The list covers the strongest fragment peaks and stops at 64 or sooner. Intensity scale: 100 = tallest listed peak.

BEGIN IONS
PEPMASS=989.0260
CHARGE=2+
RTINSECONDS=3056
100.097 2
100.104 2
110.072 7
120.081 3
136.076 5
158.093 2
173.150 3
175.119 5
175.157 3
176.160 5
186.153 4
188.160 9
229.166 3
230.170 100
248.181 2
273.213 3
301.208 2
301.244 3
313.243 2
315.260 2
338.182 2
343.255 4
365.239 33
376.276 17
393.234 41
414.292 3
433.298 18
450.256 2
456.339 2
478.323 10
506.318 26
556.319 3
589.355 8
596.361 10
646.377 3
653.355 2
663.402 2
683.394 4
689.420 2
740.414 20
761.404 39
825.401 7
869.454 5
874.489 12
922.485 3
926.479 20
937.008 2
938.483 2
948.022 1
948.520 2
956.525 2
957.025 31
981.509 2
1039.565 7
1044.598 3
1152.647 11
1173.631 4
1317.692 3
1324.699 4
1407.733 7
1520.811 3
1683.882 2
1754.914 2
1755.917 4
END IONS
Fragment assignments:
ion	m/z
immonium Y	136.076
tag ion	230.170
a_1	365.239
y_1	376.276
b_1	393.234
y_2	433.298
a_2	478.323
b_2	506.318
b_3-CH4SO	589.355
y_3	596.361
b_4-CH4SO	646.377
b_3	653.355
y_4	683.394
y_5	740.414
b_5-CH4SO	761.404
b_5	825.401
y_6	869.454
b_6-CH4SO	874.489
y_7	926.479
b_6	938.483
prec-CH4SO++	957.025
y_8	1039.565
b_8-CH4SO	1044.598
y_9	1152.647
b_9-CH4SO	1173.631
b_11-CH4SO	1317.692
y_11	1324.699
y_12-CH4SO	1407.733
y_13-CH4SO	1520.811
Rank 1: [TMT6plex]-YLM[Oxidation]GDLLGEGSYGK[TMT6plex]
ID confidence: confident, 99%
Molecular formula: C83[13C]8H143N17[15N]2O27S | Precursor mass error: +2.2 ppm | Explained intensity: 82% | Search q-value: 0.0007 | Protein's organism: Mus musculus | Precursor neutral mass: 1976.037 Da | Order not shown by the fragments: G4-D5

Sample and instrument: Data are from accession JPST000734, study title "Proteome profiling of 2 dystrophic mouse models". In terms of species, the sample is from Mus musculus. Sample conditions: strain: C57BL/6 background; material: tibialis anterior muscle; health: mixed: healthy and Duchenne muscular dystrophy models; multiplexed genotypes: wild type, mdx, mdx52 (3 mice each); fraction: IEF fraction 39. Proteins were subjected to digestion with trypsin. Instrument: Q Exactive; fragmentation: HCD.